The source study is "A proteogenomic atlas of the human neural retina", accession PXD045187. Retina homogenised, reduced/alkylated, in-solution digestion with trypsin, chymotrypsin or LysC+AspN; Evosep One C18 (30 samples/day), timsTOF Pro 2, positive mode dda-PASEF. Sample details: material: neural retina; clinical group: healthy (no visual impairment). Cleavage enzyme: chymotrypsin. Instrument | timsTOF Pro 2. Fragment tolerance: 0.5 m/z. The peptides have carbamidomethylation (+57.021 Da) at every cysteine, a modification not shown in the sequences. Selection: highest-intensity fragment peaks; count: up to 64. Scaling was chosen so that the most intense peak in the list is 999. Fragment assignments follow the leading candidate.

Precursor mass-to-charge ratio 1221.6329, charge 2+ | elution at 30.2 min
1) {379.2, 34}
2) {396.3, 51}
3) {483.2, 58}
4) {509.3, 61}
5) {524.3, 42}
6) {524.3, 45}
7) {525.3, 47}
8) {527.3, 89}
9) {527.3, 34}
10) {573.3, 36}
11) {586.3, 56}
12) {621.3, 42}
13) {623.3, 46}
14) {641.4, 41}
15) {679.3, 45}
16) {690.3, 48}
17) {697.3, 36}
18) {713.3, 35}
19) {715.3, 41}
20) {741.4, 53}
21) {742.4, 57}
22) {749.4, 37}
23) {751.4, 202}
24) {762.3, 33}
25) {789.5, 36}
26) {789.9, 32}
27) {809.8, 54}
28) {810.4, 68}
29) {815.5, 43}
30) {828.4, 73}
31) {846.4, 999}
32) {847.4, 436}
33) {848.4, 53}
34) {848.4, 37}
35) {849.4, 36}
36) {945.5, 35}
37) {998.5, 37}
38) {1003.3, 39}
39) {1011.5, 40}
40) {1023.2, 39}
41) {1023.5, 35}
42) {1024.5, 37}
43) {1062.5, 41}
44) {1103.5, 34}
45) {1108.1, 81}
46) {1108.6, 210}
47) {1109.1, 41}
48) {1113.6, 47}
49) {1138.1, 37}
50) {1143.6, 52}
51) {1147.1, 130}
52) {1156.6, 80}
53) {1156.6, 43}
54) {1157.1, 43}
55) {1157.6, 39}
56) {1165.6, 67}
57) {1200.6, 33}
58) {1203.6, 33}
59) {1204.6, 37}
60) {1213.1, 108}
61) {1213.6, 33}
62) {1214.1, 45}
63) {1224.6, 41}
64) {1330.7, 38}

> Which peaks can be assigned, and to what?
379.2 = b4-NH3, 396.3 = b4, 524.3 = b5, 749.4 = y7, 751.4 = b7, 828.4 = y8-H2O, 846.4 = y8, 847.4 = y8 13C, 945.5 = y9, 998.5 = y10-H2O, 1108.6 = y22²⁺, 1113.6 = y11, 1147.1 = b23-H2O²⁺, 1200.6 = y12

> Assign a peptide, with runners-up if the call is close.
LNPAQNLPHVASSPAVPQEATSTL
Chance of being right: 99%

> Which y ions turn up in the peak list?
y7, y8, y9, y11, y12 and y22.

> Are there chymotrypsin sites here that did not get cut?
1, after L1.

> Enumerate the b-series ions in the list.
b4, b5 and b7.

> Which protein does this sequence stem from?
Sickle tail protein homolog (KIAA1217, Q5T5P2), residues 904 to 927.